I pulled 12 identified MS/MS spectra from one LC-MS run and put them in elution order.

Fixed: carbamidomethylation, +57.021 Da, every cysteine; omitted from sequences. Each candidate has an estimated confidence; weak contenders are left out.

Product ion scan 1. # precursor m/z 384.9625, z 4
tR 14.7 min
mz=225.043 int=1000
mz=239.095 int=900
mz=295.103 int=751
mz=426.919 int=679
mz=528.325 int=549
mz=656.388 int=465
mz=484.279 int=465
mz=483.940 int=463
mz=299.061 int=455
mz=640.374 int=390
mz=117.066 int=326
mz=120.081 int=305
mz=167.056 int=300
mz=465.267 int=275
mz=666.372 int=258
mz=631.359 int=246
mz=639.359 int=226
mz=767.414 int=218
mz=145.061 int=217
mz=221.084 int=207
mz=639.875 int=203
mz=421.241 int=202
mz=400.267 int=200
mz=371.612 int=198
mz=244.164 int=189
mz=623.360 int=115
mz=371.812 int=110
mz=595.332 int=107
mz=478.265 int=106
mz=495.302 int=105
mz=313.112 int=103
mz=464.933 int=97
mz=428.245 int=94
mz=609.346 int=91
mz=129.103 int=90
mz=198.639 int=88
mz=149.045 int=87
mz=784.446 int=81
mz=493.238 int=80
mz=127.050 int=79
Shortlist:
- SGNPRGLAQQQRPK (0.99)
Theoretical neutral mass: 1535.8281 Da
Error: -4.7 ppm
Marked peaks: a2 at 117.066, b2-H2O at 127.050, y1-H2O at 129.103, b2 at 145.061, y2 at 244.164, y3 at 400.267, y11^3+ at 426.919, y7^2+ at 428.245, y12^3+ at 464.933, y13^3+ at 483.940, y13^3+ M+1 at 484.279, int(PRGLA) at 495.302, y4 at 528.325, int(PRGLAQ) at 623.360, y11-NH3^2+ at 631.359, y5-NH3 at 639.359, y11^2+ at 639.875, y5 at 656.388, y6-NH3 at 767.414, y6 at 784.446

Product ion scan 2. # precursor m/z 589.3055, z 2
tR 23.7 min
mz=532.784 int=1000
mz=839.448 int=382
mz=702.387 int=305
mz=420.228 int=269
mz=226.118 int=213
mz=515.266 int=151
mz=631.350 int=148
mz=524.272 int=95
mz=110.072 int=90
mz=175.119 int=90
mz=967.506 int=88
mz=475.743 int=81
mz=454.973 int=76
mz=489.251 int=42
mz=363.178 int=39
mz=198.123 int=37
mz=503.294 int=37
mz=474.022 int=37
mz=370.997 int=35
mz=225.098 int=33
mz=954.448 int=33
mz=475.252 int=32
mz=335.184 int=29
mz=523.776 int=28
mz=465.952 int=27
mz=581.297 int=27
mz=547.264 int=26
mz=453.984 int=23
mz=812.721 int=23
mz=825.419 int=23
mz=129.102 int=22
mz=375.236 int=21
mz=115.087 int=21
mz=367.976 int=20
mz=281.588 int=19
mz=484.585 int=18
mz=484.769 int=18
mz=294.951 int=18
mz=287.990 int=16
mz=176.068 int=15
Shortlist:
- [+42.0106]-APQHAQQSIR (0.99)
Theoretical neutral mass: 1176.6000 Da
Error: -3.0 ppm
Marked peaks: immonium H at 110.072, y1 at 175.119, int(PQ-CO) at 198.123, int(PQ) at 226.118, int(PQH) at 363.178, y3 at 375.236, y7^2+ at 420.228, y8-H2O^2+ at 475.252, y8-NH3^2+ at 475.743, y4 at 503.294, y9-H2O^2+ at 523.776, y9-NH3^2+ at 524.272, y9^2+ at 532.784, b5 at 547.264, y5 at 631.350, y6 at 702.387, y7 at 839.448, y8 at 967.506

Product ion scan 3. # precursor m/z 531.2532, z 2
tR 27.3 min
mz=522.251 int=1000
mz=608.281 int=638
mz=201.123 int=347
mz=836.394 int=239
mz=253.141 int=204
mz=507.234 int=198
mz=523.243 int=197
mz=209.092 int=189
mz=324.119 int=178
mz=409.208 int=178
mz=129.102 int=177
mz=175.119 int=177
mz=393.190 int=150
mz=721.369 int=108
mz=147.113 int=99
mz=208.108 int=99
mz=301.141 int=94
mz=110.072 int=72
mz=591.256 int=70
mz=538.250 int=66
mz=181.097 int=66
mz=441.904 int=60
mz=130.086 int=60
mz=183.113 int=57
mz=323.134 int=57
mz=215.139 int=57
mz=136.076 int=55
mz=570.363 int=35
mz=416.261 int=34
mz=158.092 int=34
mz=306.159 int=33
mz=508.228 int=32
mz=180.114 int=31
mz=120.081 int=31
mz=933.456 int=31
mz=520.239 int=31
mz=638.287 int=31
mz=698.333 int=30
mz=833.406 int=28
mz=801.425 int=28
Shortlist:
- QPDITNSMR (0.99)
Theoretical neutral mass: 1060.4971 Da
Error: -5.0 ppm
Marked peaks: y1-NH3 at 158.092, y1 at 175.119, b2-H2O at 208.108, b2-NH3 at 209.092, int(IT) at 215.139, y2 at 306.159, b3-H2O at 323.134, b3-NH3 at 324.119, y3 at 393.190, y4 at 507.234, prec-H2O^2+ at 522.251, b5-NH3 at 538.250, y5-NH3 at 591.256, y5 at 608.281, y6 at 721.369, y7 at 836.394, y8 at 933.456

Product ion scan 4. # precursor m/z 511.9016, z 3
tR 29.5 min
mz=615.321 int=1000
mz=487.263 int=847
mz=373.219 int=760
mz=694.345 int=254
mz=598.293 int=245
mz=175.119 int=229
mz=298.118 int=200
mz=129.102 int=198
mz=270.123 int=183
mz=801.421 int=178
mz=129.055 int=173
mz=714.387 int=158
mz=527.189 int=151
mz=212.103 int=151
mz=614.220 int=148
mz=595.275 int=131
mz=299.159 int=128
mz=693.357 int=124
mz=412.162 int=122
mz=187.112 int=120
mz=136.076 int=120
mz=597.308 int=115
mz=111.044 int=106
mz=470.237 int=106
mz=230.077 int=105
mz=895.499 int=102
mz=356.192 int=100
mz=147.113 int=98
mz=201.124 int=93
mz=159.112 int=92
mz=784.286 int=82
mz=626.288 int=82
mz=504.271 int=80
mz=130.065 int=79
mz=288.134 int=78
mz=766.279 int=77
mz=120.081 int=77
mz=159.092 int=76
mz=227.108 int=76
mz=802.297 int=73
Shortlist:
- EWNDSTSVQNPTR (0.99)
Theoretical neutral mass: 1532.6855 Da
Error: -1.7 ppm
Marked peaks: immonium W at 159.092, y1 at 175.119, y3^2+ at 187.112, int(NP) at 212.103, int(ND) at 230.077, a2 at 288.134, b2-H2O at 298.118, y5-H2O^2+ at 299.159, y3-NH3 at 356.192, y3 at 373.219, b3-H2O at 412.162, y4-NH3 at 470.237, y4 at 487.263, b4-H2O at 527.189, y5-H2O at 597.308, y5-NH3 at 598.293, b5-H2O at 614.220, y5 at 615.321, y6 at 714.387, y7 at 801.421, b7-H2O at 802.297

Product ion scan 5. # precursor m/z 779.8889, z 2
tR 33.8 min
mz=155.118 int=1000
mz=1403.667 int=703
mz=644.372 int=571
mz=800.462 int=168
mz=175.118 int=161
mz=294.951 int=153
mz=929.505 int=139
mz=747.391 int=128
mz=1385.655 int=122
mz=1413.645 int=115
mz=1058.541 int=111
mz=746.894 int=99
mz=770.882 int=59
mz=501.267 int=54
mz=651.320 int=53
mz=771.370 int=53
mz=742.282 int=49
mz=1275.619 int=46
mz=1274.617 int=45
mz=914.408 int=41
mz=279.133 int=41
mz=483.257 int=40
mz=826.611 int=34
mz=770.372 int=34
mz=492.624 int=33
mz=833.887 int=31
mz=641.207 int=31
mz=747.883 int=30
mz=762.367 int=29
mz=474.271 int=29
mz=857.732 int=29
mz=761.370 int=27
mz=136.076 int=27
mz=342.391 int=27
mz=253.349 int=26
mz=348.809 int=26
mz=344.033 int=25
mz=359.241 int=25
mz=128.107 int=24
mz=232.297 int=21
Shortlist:
- [+42.0106]-LESEEEGVPSTAIR (0.90)
Theoretical neutral mass: 1557.7522 Da
Error: +7.1 ppm
Marked peaks: a1 at 128.107, y1 at 175.118, y3 at 359.241, y6 at 644.372, prec-H2O^2+ at 770.882, prec-NH3^2+ at 771.370, y8 at 800.462, y9 at 929.505, y10 at 1058.541, y12 at 1274.617, y12 M+1 at 1275.619, y13-H2O at 1385.655, y13 at 1403.667

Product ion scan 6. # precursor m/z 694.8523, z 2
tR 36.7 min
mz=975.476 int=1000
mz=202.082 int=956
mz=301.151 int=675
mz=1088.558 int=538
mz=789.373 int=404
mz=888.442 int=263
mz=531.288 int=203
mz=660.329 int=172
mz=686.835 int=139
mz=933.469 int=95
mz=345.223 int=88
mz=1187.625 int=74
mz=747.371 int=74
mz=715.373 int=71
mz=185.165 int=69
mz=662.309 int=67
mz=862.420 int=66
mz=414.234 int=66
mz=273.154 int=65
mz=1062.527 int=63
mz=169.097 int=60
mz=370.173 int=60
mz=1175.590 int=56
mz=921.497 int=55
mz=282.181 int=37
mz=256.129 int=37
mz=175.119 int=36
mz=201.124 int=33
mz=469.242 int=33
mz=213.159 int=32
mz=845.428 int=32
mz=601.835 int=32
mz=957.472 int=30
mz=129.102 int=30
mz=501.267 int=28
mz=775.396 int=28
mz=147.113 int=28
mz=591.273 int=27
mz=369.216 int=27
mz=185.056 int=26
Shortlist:
- SNVLSVEEGEGLR (0.99)
Theoretical neutral mass: 1387.6943 Da
Error: -3.1 ppm
Marked peaks: y1 at 175.119, b2-NH3 at 185.056, int(VL-CO) at 185.165, int(LS) at 201.124, b2 at 202.082, int(VL) at 213.159, a3 at 273.154, b3 at 301.151, y3 at 345.223, b4 at 414.234, b5 at 501.267, y5 at 531.288, y6 at 660.329, y7 at 789.373, y8 at 888.442, y9-H2O at 957.472, y9 at 975.476, y10 at 1088.558, y11 at 1187.625

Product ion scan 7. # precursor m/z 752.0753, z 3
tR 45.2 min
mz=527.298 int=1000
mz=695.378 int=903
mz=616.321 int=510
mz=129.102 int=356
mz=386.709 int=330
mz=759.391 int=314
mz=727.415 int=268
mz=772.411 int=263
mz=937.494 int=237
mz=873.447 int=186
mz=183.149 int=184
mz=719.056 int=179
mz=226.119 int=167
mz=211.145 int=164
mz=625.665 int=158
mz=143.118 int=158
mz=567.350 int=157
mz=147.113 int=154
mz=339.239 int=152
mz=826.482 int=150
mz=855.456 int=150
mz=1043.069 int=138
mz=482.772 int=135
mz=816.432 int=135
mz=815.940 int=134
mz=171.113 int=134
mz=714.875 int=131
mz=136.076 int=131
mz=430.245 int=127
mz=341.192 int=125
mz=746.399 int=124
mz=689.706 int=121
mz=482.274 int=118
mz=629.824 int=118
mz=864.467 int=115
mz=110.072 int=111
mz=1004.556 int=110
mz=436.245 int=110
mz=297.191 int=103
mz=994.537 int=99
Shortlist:
- VAPLKDLPVNDEHVTVPPWK (0.99)
Theoretical neutral mass: 2253.2158 Da
Error: -5.2 ppm
Marked peaks: immonium H at 110.072, y1-H2O at 129.102, a2 at 143.118, y1 at 147.113, b2 at 171.113, int(PL-CO) at 183.149, int(PL) at 211.145, int(PLK) at 339.239, y3 at 430.245, y8^2+ at 482.274, y8^2+ M+1 at 482.772, y4 at 527.298, int(PLKDL) at 567.350, y18^3+ at 695.378, b13^2+ at 714.875, y19^3+ at 719.056, y6 at 727.415, prec-NH3^3+ at 746.399, y13^2+ at 759.391, y14^2+ at 815.940, y7 at 826.482, b16^2+ at 864.467, y15^2+ at 873.447, y16^2+ at 937.494

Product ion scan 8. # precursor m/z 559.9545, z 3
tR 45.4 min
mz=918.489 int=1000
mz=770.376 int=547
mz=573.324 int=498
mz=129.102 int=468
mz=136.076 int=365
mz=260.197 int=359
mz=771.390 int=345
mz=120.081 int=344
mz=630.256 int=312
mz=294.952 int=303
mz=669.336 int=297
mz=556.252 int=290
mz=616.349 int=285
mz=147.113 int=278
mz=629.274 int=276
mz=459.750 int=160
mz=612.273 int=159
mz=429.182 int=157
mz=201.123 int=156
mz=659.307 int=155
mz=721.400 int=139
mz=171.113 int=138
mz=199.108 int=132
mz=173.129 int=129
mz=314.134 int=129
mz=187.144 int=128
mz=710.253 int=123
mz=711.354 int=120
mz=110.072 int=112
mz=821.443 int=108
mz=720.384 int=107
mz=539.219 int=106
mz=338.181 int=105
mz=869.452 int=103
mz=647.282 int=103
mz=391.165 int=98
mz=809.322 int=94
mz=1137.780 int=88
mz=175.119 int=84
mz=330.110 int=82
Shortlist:
- QSMVNSLPTFPTDIK (0.99)
Theoretical neutral mass: 1676.8444 Da
Error: -1.6 ppm
Marked peaks: immonium F at 120.081, y1-H2O at 129.102, y1 at 147.113, int(PT-CO) at 171.113, int(SL-CO) at 173.129, int(PT) at 199.108, int(SL) at 201.123, y2 at 260.197, int(PTD) at 314.134, b3-NH3 at 330.110, b4-NH3 at 429.182, y8^2+ at 459.750, y5 at 573.324, b6-H2O at 629.274, b6-NH3 at 630.256, b6 at 647.282, int(PTFPTD) at 659.307, y6 at 720.384, y7 at 821.443, y8 at 918.489

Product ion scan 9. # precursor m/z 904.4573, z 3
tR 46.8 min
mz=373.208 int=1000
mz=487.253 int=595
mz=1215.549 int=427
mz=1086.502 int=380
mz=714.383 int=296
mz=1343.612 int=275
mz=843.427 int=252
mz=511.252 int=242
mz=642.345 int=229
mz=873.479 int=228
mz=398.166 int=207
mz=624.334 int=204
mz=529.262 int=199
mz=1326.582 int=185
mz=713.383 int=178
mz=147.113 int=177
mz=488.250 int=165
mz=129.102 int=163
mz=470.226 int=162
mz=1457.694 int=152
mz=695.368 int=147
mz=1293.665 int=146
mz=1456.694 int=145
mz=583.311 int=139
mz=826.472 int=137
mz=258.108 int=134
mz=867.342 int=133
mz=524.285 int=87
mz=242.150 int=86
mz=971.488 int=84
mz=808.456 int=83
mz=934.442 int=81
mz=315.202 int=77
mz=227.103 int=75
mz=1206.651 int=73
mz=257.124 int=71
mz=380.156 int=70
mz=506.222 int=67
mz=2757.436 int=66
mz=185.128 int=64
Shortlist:
- EAGSALLALQQTALQEDQENINPEK at M+1 (0.90)
Theoretical neutral mass: 2709.3457 Da
Marked peaks: y1-H2O at 129.102, y1 at 147.113, int(AL) at 185.128, int(PE) at 227.103, int(LQ) at 242.150, int(QQ) at 257.124, b3 at 258.108, y3 at 373.208, b5-H2O at 398.166, y4-NH3 at 470.226, y4 at 487.253, b6-H2O at 511.252, b6 at 529.262, y5-NH3 at 583.311, b7-H2O at 624.334, b7 at 642.345, b8-H2O at 695.368, b8 at 713.383, y6 at 714.383, b9-H2O at 808.456, b9 at 826.472, y7 at 843.427, y16-NH3^2+ at 934.442, y8 at 971.488, y9 at 1086.502, y10 at 1215.549, y11-NH3 at 1326.582, y11 at 1343.612, y12 at 1456.694, y12 M+1 at 1457.694

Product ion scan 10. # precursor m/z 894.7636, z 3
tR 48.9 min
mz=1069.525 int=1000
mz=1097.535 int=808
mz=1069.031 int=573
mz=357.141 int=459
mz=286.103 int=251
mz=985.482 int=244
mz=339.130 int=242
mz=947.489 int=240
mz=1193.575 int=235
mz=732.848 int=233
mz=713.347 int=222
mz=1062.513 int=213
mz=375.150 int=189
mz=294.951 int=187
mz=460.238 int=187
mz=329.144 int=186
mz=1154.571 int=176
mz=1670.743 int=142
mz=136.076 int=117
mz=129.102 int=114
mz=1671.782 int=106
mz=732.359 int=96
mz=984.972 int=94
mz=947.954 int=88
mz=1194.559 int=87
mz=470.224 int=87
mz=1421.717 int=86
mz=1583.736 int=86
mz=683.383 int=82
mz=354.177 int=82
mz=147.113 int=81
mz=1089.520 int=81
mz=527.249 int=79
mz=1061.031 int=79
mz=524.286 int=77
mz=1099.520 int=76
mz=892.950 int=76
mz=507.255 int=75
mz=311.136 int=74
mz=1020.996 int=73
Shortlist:
- ESSALGPAGQLSYNLMDTYSHQALK at M+1 (0.90)
Theoretical neutral mass: 2680.2803 Da
Marked peaks: y1-H2O at 129.102, immonium Y at 136.076, y1 at 147.113, b3-H2O at 286.103, int(PAGQ) at 354.177, b4-H2O at 357.141, b4 at 375.150, b5-H2O at 470.224, b6-H2O at 527.249, y6 at 683.383, b8 at 713.347, y8 at 947.489, y16-NH3^2+ at 947.954, y17^2+ at 984.972, y17^2+ M+1 at 985.482, y9 at 1062.513, y19^2+ at 1069.031, y19^2+ M+1 at 1069.525, y20^2+ at 1097.535, y10 at 1193.575, y13 at 1583.736

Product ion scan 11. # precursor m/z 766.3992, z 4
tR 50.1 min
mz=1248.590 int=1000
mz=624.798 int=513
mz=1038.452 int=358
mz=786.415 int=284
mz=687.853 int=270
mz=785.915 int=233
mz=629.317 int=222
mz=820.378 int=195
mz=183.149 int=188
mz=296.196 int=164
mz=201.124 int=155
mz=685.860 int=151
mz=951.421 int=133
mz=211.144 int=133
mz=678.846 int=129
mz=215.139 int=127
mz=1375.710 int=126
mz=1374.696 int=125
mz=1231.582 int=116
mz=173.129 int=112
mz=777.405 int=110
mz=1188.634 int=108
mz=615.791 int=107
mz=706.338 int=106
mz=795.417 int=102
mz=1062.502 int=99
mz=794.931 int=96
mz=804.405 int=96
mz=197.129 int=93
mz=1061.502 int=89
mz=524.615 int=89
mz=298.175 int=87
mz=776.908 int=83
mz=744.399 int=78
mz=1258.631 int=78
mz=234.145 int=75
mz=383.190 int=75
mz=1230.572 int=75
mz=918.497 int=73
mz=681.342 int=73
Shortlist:
- VTIPLHGVANDAGEITLIPLSMNTNQESK (0.90)
Theoretical neutral mass: 3061.5754 Da
Error: -2.5 ppm
Marked peaks: a2 at 173.129, int(IP-CO) at 183.149, int(TI-H2O) at 197.129, b2 at 201.124, int(IP) at 211.144, int(TI) at 215.139, y2 at 234.145, b3-H2O at 296.196, int(PLS) at 298.175, y11-H2O^2+ at 615.791, y11^2+ at 624.798, b14-H2O^2+ at 678.846, y12^2+ at 681.342, b14^2+ at 687.853, y6 at 706.338, b15^2+ at 744.399, b16-H2O^2+ at 785.915, b16-NH3^2+ at 786.415, y7 at 820.378, y8 at 951.421, y9 at 1038.452, b12 at 1188.634, y11-H2O at 1230.572, y11 at 1248.590, b14 at 1374.696, b14 M+1 at 1375.710

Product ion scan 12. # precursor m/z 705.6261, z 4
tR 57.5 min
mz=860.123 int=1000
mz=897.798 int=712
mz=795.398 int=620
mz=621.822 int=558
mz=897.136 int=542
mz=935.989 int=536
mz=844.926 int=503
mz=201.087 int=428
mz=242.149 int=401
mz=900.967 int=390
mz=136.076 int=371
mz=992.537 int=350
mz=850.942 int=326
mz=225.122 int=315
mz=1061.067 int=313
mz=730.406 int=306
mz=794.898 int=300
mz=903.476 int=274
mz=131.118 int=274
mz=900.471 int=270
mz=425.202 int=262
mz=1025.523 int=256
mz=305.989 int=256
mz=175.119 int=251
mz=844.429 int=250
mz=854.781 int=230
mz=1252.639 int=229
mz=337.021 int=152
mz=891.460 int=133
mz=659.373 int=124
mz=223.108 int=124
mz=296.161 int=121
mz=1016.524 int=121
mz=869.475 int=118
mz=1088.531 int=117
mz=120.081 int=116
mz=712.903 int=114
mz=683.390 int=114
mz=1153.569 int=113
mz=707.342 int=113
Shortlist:
- LQNETLHLAVNYIDRFLSSMSVLR (0.90)
Theoretical neutral mass: 2818.4800 Da
Error: -1.7 ppm
Marked peaks: immonium F at 120.081, immonium Y at 136.076, y1 at 175.119, b2-NH3 at 225.122, b2 at 242.149, y14^2+ at 850.942, y22^3+ at 860.123, y15-H2O^2+ at 891.460, y15^2+ at 900.471, y15^2+ M+1 at 900.967, y16^2+ at 935.989, y17^2+ at 992.537, y18^2+ at 1061.067

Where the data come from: The sample was prepared from Homo sapiens. Protease: trypsin. The technique used to fragment the peptides was HCD.